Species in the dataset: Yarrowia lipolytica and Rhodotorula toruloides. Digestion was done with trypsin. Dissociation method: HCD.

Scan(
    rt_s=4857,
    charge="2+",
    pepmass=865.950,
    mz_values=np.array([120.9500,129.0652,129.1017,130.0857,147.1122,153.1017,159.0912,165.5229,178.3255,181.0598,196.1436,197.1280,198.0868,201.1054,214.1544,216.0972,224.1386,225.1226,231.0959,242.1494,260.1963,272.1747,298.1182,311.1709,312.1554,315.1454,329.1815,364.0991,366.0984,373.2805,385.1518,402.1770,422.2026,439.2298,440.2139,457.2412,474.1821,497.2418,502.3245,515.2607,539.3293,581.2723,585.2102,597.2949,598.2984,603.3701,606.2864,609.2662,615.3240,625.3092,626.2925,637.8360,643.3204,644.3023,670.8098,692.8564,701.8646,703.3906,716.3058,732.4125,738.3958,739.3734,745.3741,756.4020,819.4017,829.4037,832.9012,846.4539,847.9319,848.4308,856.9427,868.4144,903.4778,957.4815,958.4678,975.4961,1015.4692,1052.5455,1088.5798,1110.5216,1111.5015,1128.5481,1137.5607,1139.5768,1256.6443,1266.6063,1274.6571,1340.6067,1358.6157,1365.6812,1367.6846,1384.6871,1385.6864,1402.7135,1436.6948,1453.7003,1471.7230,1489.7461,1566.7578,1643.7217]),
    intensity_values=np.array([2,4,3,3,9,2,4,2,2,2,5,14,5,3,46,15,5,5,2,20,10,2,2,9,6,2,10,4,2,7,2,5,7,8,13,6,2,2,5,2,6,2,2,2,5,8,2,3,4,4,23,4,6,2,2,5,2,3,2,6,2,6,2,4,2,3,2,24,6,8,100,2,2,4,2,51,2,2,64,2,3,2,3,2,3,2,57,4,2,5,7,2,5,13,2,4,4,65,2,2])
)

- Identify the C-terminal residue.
  Lysine (K).

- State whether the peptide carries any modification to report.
  No.

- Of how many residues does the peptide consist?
  Residues: 14.

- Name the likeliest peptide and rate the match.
  QISQWLENETELLK
Probability correct: 99%

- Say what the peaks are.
  129.1017 y1-H2O; 130.0857 y1-NH3; 147.1122 y1; 159.0912 immonium W; 198.0868 int SQ-H2O; 214.1544 a2; 216.0972 int SQ; 224.1386 b2-H2O; 225.1226 b2-NH3; 231.0959 int ET; 242.1494 b2; 260.1963 y2; 311.1709 b3-H2O; 312.1554 b3-NH3; 315.1454 int QW; 329.1815 b3; 373.2805 y3; 402.1770 int SQW; 439.2298 b4-H2O; 440.2139 b4-NH3; 457.2412 b4; 474.1821 int ENET; 502.3245 y4; 515.2607 int ISQW; 603.3701 y5; 615.3240 a5; 625.3092 b5-H2O; 626.2925 b5-NH3; 637.8360 y10 2+; 643.3204 b5; 692.8564 y11-H2O 2+; 701.8646 y11 2+; 732.4125 y6; 738.3958 b6-H2O; 739.3734 b6-NH3; 745.3741 y12 2+; 756.4020 b6; 846.4539 y7; 856.9427 parent-H2O 2+; 868.4144 b7-NH3; 957.4815 y8-H2O; 958.4678 y8-NH3; 975.4961 y8; 1088.5798 y9; 1110.5216 b9-H2O; 1111.5015 b9-NH3; 1256.6443 y10-H2O; 1274.6571 y10; 1340.6067 b11-H2O; 1358.6157 b11; 1385.6864 y11-NH3; 1402.7135 y11; 1453.7003 b12-H2O; 1489.7461 y12; 1566.7578 b13-H2O

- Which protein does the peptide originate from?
  Fatty acid synthase subunit alpha (FAS1, A0A2Z6EZ44, Rhodotorula toruloides), residues 2508 to 2521 (shared; other genes: 2).

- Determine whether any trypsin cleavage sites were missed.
  No missed cleavages.

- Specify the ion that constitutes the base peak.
  For m/z 856.9427, the assignment is parent-H2O 2+: the whole peptide after loss of water.